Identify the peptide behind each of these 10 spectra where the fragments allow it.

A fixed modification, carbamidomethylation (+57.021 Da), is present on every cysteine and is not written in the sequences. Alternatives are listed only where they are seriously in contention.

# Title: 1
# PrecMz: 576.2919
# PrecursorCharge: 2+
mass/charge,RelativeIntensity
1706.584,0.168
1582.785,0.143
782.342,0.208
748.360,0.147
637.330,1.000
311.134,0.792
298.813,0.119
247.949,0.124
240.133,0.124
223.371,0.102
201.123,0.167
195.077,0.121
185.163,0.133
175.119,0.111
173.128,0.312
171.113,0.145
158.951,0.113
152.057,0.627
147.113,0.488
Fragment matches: none made
First choice: unknown

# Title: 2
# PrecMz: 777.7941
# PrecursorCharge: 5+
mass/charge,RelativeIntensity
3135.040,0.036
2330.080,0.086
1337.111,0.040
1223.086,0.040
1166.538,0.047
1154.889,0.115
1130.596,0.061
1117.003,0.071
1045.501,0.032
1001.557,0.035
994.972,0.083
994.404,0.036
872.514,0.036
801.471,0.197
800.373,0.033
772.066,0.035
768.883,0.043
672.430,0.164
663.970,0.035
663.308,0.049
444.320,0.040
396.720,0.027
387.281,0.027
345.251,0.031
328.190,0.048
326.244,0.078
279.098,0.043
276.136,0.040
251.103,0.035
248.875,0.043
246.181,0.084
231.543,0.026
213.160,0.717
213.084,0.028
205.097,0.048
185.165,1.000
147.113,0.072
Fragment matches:
mz,ion
147.11,y1+ +K
246.18,y2+ +V
345.25,y3+ +V
444.32,y4+ +V
672.43,y6+ +EV
801.47,y7+ +E
872.51,y8+ +A
1001.56,y9+ +E
1130.60,y10+ +E
213.16,b2+ +IV
326.24,b3+ +I
185.17,a2+
328.19,int. IVD
First choice: IVIVDEPEVVHEAAPEEVHHAPEEVEEAEEVVVVK - 90%
Stretches of unproven order: I1-V2, V4-V25, E30-V31

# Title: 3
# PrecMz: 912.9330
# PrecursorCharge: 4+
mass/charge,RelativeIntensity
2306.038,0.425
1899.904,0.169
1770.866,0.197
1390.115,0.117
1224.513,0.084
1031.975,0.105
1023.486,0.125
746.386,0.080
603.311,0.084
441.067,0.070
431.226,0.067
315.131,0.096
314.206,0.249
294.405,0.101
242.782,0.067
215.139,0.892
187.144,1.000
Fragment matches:
mz,ion
1770.87,y15+
1899.90,y16+ +E
1031.98,y17++ +Y
2306.04,y19+ +DQ
215.14,b2+ +TI
314.21,b3+ +V
1023.49,y17-NH3++
187.14,a2+
315.13,int. ADQ
First choice: TIVVSGNSLTNDAADQYESMEQFIHSHVADIEK - 60%

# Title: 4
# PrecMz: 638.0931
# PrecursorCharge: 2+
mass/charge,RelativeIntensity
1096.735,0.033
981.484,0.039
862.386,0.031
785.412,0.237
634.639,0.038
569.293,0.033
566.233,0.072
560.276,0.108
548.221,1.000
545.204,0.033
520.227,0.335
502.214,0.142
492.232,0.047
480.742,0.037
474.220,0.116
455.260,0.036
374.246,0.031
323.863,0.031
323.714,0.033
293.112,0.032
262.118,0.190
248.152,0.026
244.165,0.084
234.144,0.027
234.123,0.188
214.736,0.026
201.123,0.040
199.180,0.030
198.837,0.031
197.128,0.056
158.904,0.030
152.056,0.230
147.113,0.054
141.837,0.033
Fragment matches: none made
First choice: unassigned

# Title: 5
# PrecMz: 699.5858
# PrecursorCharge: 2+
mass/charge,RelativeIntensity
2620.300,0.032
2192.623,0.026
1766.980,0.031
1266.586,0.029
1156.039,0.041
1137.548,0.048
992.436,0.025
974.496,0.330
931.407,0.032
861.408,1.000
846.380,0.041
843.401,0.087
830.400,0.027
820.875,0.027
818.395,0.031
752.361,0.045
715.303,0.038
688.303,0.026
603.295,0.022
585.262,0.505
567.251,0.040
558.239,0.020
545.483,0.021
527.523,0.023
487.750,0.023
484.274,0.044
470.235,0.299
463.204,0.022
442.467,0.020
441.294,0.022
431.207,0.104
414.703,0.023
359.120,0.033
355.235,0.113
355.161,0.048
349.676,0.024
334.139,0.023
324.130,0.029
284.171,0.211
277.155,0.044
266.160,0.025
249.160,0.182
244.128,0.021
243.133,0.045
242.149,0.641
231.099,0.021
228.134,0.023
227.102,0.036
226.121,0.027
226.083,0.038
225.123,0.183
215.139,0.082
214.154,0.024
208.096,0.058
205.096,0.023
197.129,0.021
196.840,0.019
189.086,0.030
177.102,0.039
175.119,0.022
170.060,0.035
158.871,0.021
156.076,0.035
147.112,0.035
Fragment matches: none made
First choice: unassigned

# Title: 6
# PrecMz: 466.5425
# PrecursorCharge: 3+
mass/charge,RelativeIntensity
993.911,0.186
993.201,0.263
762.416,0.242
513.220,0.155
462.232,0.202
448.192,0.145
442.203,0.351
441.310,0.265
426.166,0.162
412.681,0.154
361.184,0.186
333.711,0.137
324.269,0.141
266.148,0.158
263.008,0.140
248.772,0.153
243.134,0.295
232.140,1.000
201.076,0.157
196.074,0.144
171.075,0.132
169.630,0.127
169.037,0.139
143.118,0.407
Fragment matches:
mz,ion
426.17,y7++
361.18,b7++
First choice: RTTSTSSEEEDR - 45%

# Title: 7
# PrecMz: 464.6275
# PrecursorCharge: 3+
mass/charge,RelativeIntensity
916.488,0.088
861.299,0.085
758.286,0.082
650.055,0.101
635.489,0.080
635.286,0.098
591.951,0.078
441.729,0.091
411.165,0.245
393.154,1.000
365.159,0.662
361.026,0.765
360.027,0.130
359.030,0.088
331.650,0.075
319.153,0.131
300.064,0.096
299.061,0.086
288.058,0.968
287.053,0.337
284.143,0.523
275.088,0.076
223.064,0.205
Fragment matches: none made
First choice: no peptide assigned

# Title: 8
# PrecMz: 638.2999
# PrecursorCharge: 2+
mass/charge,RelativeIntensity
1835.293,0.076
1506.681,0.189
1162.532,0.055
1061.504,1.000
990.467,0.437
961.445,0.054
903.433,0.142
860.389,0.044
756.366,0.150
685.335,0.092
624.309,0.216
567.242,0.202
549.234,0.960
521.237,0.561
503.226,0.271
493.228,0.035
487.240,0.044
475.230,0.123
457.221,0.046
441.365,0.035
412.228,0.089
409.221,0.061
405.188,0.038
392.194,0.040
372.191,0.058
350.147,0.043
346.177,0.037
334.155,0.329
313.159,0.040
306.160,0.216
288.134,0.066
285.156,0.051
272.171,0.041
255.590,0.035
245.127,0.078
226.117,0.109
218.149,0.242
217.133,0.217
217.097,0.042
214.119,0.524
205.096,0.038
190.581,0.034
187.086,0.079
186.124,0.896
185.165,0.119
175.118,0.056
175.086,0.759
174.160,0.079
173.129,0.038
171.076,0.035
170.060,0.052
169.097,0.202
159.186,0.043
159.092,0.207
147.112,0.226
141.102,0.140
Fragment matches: none made
First choice: no confident match

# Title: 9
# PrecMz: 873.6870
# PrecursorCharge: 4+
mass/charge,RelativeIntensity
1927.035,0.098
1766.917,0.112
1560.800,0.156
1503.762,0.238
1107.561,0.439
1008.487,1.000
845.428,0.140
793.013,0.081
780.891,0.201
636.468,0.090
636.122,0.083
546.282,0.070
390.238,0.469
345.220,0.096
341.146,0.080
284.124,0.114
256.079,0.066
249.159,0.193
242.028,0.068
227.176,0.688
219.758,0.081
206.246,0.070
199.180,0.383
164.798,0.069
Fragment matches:
mz,ion
546.28,y4+
845.43,y7+ +AVE
1008.49,y8+ +Y
1107.56,y9+ +V
1503.76,y13+
1560.80,y14+ +G
780.89,y14++
227.18,b2+ +LL
390.24,b3+ +Y
199.18,a2+
284.12,int. GPE
341.15,int. GPEG
First choice: LLYLGAASGTTVSHCSDVVGPEGIVYAVEFSHR - 90%
Stretches of unproven order: L4-V19, P21-I24, A27-E29, F30-R33

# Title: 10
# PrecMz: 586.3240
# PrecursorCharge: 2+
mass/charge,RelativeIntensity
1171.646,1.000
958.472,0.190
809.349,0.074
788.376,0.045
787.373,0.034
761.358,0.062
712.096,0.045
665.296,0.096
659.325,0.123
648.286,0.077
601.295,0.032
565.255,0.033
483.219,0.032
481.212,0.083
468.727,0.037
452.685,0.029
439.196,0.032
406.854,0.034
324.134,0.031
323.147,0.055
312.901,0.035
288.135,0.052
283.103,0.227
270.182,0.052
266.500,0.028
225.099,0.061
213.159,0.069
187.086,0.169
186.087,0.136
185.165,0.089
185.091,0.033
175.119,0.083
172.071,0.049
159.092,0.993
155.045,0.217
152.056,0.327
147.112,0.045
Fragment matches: none made
First choice: no reliable match

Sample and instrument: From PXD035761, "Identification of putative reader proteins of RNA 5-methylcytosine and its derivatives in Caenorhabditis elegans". The sample was obtained from Caenorhabditis elegans. Digestion of the proteins employed trypsin. MS instrument: Q Exactive. Multiply charged fragments may be listed at their singly charged m/z, since the data were charge-deconvoluted.